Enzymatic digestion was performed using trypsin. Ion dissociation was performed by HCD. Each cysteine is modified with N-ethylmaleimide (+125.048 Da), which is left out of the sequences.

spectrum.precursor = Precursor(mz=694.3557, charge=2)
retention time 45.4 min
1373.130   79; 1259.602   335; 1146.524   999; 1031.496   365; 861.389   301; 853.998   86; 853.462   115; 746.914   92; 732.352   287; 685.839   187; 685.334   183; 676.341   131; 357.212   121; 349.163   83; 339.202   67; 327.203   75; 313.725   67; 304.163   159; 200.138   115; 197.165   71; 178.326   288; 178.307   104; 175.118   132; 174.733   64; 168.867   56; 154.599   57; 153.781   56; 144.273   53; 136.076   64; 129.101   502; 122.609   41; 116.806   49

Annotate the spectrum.
175.118 → y1
304.163 → y2
339.202 → b3-H2O
357.212 → b3
685.839 → p-NH3(2+)
732.352 → y6
861.389 → y7
1031.496 → y9
1146.524 → y10
1259.602 → y11

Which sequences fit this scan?
KIDGLEGLEEER
Est. probability: 99%

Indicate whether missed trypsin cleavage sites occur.
Cleavage was missed after K1, for a total of 1.

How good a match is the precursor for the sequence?
We calculate m/z 694.3568, so the error is -1.6 ppm.

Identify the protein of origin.
BY PROTMAP: gi|342319710|gb|EGU11657.1| Small nucleolar ribonucleoprotein complex subunit Utp14 [Rhodotorula glutinis ATCC 204091] (FGENESH: predicted gene_6.361, A0A0K3CF46, Rhodotorula toruloides), residues 590 to 601; it is shared, with other genes numbering 3.

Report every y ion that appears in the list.
y1, y2, y6, y7, y9, y10 and y11.